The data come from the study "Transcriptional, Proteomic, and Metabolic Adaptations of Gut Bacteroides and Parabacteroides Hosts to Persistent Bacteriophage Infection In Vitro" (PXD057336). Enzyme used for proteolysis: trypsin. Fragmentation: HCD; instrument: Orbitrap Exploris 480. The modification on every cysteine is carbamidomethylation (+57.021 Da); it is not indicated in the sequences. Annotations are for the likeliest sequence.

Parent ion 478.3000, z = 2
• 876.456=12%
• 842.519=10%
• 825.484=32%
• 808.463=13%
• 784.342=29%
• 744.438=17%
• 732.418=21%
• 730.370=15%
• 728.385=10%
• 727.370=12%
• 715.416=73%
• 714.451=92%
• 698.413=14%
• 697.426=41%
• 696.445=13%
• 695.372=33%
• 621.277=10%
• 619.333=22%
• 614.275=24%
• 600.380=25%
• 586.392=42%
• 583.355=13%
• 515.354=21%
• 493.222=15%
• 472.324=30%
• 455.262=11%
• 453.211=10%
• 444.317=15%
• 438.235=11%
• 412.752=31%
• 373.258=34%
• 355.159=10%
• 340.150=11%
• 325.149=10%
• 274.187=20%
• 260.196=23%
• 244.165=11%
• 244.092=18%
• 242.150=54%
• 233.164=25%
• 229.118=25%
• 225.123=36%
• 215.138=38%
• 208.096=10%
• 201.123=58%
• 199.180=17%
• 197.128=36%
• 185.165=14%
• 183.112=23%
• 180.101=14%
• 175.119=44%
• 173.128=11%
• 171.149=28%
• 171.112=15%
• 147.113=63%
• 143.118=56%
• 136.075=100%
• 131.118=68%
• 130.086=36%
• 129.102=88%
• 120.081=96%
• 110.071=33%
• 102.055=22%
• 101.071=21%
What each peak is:
y1: 147.113
y2: 260.196
y4: 444.317
y5: 515.354
y6: 586.392
y7: 714.451
b2: 242.150
y1-H2O: 129.102
y1-NH3: 130.086
y7-NH3: 697.426
y8-NH3: 825.484
b2-NH3: 225.123
immonium Q: 101.071
Interpretation: LQQAAALLK
Probability correct: 99%
PTMs: none
Elemental formula: C43H78N12O12
Monoisotopic mass: 954.5862 Da
Error: -0.8 ppm
Order not fixed by the main ion series: L1-Q2, A6-L7